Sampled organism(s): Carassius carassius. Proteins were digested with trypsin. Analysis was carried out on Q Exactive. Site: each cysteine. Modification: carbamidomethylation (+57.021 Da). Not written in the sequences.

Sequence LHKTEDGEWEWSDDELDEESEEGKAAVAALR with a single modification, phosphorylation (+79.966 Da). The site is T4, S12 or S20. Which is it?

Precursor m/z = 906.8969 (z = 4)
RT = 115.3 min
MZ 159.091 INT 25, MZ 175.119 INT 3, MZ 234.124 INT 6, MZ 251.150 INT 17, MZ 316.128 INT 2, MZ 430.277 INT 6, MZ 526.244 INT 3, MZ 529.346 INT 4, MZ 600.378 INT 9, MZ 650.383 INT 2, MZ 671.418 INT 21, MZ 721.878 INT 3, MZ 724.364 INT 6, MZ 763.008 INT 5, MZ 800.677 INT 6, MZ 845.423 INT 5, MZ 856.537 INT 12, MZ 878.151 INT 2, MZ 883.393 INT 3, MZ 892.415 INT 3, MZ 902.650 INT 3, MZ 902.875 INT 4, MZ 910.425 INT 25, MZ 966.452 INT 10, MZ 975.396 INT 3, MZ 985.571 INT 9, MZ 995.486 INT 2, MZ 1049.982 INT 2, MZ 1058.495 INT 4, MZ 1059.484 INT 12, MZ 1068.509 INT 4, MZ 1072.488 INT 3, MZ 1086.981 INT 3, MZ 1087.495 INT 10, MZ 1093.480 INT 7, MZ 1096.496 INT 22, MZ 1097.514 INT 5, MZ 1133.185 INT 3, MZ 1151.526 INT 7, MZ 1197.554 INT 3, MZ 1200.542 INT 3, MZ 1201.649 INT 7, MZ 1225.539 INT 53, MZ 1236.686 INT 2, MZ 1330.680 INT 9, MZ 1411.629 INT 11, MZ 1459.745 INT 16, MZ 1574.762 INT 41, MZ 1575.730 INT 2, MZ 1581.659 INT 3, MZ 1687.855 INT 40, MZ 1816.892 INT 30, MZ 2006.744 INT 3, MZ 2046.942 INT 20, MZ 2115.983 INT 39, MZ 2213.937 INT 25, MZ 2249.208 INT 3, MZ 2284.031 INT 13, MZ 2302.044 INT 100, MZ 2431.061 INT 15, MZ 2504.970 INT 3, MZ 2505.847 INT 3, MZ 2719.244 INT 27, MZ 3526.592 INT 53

Checked against b8 at 910.425, b10 at 1225.539 and y20 at 2213.937: S12 fits, no fit for T4. The ion evidence from y15 at 1574.762, y16 at 1687.855 and y17 at 1816.892 matches a modified S12 and not a modification on S20. LHKTEDGEWEWS(ph)DDELDEESEEGKAAVAALR, modified at S12.

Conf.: 0.99
Peak annotations:
* 159.091 = imm. W
* 175.119 = y1
* 251.150 = b2
* 316.128 = internal-EW
* 430.277 = y4
* 529.346 = y5
* 600.378 = y6
* 671.418 = y7
* 724.364 = b6
* 800.677 = y21 3+
* 856.537 = y9
* 892.415 = b8-H2O
* 902.650 = prec-NH3 4+
* 910.425 = b8
* 966.452 = y18 2+
* 985.571 = y10
* 1058.495 = y20-H3PO4 2+
* 1068.509 = a9
* 1096.496 = b9
* 1151.526 = y21-H3PO4 2+
* 1197.554 = a10
* 1201.649 = y12
* 1225.539 = b10
* 1330.680 = y13
* 1411.629 = b11
* 1459.745 = y14
* 1574.762 = y15
* 1687.855 = y16
* 1816.892 = y17
* 2046.942 = y19
* 2115.983 = y20-H3PO4
* 2213.937 = y20
* 2302.044 = y21-H3PO4
* 2431.061 = y22-H3PO4